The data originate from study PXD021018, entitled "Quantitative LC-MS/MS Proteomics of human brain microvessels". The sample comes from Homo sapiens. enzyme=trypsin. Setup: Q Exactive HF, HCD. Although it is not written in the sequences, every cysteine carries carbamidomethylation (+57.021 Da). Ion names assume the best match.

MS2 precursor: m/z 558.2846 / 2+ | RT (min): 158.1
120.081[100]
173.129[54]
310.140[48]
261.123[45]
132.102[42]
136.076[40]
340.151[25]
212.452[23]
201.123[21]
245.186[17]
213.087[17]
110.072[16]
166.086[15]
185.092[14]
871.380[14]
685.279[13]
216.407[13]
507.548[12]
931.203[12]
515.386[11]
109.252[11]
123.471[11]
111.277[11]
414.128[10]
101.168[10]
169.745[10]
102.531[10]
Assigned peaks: 132.102 (y1), 245.186 (y2), 213.087 (b2), 310.140 (b3), 685.279 (b6), 871.380 (b8), 185.092 (a2), 136.076 (imm(Y))
Peptide: DPPDPYVSLL [confident]
Chemical formula: C52H78N10O17 | Monoisotopic mass: 1114.5546 Da | Precursor error: +0.0 ppm | Share of listed intensity explained: 33% | Protein match: Extended synaptotagmin-1 (ESYT1, Q9BSJ8) | Protein positions: 1004-1013 | Organism: Homo sapiens | Measured neutral mass: 1114.555 Da | Cleavage: one end was not made by the enzyme